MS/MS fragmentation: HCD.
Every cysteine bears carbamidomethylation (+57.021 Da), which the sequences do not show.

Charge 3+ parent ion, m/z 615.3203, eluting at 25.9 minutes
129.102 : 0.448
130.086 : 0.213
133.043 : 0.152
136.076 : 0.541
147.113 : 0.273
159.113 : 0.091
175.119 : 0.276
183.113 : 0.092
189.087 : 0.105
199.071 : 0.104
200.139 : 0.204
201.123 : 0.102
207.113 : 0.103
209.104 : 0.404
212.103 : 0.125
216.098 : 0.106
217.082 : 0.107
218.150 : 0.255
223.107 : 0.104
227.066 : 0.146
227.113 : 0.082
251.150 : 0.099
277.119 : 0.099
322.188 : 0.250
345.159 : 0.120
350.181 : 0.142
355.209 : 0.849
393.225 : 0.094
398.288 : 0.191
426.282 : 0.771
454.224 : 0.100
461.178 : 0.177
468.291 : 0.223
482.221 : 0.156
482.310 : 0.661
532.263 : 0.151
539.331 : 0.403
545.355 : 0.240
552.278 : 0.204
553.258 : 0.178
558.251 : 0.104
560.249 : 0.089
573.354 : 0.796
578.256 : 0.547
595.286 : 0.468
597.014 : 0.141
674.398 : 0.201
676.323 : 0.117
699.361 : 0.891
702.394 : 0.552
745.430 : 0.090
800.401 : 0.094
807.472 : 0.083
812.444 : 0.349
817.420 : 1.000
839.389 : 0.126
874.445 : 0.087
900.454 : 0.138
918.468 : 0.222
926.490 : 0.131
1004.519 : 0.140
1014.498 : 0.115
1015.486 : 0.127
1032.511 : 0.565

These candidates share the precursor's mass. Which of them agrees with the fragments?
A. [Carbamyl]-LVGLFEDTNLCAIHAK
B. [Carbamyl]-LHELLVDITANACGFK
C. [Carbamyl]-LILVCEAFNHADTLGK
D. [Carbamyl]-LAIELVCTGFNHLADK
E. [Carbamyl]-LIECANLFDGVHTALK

A, which is [Carbamyl]-LVGLFEDTNLCAIHAK. Matched b and y ions per candidate: 12 for A, 2 for B, 2 for C, 1 for D and 1 for E.

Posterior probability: 99%
Fragment assignments: 129.102 = a1; 130.086 = y1-NH3; 133.043 = C(cam) immonium; 147.113 = y1; 189.087 = internal DT-CO; 199.071 = internal DT-H2O; 200.139 = y2-H2O; 201.123 = y2-NH3; 209.104 = internal HA; 216.098 = internal TN; 217.082 = internal DT; 218.150 = y2; 251.150 = internal IH; 277.119 = internal FE; 322.188 = internal AIH; 345.159 = internal LCA; 350.181 = y6^2+; 355.209 = y3; 393.225 = internal AIHA; 468.291 = y4; 482.221 = internal CAIH; 539.331 = y5; 699.361 = y6; 812.444 = y7; 817.420 = b7; 900.454 = b8-H2O; 918.468 = b8; 926.490 = y8; 1014.498 = b9-H2O; 1015.486 = b9-NH3; 1032.511 = b9